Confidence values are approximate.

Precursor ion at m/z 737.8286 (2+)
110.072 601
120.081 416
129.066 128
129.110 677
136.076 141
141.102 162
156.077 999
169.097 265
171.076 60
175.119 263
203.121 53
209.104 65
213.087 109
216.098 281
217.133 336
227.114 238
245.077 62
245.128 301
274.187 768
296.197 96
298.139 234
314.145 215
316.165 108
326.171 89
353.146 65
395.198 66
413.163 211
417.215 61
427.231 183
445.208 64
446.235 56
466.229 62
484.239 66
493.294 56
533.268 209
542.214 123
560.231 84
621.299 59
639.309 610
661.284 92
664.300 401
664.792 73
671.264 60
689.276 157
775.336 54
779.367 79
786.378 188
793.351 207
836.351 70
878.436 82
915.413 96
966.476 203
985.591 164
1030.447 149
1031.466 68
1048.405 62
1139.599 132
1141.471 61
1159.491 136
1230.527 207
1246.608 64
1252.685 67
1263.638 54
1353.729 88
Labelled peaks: {"156.08": "y1", "227.11": "y2", "314.15": "y3", "427.23": "y4", "639.31": "y6", "786.38": "y7", "915.41": "y8", "1030.45": "y9", "1159.49": "y10", "1230.53": "y11", "664.30": "y12^2", "245.13": "b2", "316.17": "b3", "445.21": "b4", "560.23": "b5", "689.28": "b6", "836.35": "b7", "209.10": "y2-H2O", "621.30": "y6-H2O", "1141.47": "y10-H2O", "671.26": "b6-H2O", "217.13": "a2", "417.22": "a4", "661.28": "a6", "141.10": "internal PA-CO", "169.10": "internal PA", "213.09": "internal PD", "245.08": "internal ED", "298.14": "internal PAE", "326.17": "internal PDL", "484.24": "internal PDLSA", "110.07": "imm. H", "120.08": "imm. F"}
Sequence: FPAEDEFPDLSAH 99%
Mods: none
Molecular formula: C67H91N15O23
Calculated monoisotopic mass: 1473.6412 Da
Precursor error: +1.0 ppm
Cleavage: one end was not made by the enzyme

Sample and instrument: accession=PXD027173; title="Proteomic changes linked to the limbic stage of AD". The sample originates from Homo sapiens. The proteins underwent trypsin digestion. Instrument and fragmentation method: Q Exactive HF, HCD.